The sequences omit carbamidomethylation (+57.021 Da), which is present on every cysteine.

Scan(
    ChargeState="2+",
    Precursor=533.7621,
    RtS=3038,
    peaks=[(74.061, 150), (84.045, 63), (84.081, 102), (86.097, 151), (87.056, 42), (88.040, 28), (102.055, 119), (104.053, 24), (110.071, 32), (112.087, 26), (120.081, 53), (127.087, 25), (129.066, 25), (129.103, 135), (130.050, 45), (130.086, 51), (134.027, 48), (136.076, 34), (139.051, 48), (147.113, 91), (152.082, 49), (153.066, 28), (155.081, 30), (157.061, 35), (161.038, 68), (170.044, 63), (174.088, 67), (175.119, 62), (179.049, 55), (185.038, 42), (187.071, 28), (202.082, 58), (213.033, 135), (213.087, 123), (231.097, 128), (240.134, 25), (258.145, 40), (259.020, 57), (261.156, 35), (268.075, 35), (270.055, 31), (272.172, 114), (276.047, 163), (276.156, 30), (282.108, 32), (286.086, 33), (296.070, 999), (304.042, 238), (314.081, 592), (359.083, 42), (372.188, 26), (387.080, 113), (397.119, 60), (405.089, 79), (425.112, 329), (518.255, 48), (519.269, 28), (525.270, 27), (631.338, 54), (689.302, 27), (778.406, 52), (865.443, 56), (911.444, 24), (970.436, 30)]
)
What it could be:
1) NSSFLEQNK	0.90
Calculated mass: 1065.5091 Da; Precursor mass error: +0.5 ppm; Share of listed intensity explained: 21%; Backbone bonds with an ion: 6 of 8; Order taken from the database: N1-S2, E6-Q7
Fragment annotation:
mz,ion
147.113,y1
261.156,y2
518.255,y4
631.338,y5
778.406,y6
865.443,y7
202.082,b2
129.103,y1-18
130.086,y1-17
372.188,y3-17
87.056,a1
174.088,a2
84.045,E-18 immonium
84.081,K-17 immonium
86.097,L/I immonium
102.055,E immonium
120.081,F immonium

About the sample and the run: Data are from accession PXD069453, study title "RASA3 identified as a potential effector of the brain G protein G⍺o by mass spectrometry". Organism: Mus musculus. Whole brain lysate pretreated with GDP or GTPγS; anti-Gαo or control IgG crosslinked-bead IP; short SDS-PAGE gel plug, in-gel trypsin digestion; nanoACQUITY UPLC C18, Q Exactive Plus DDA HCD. Sample conditions: material: whole brain lysate immunoprecipitate; treatment: anti-Gαo IP, GTPγS; dose: 100 µM nucleotide; extract: gel plug in-gel tryptic digest. Digestion enzyme: trypsin. The peptides were measured on Q Exactive Plus.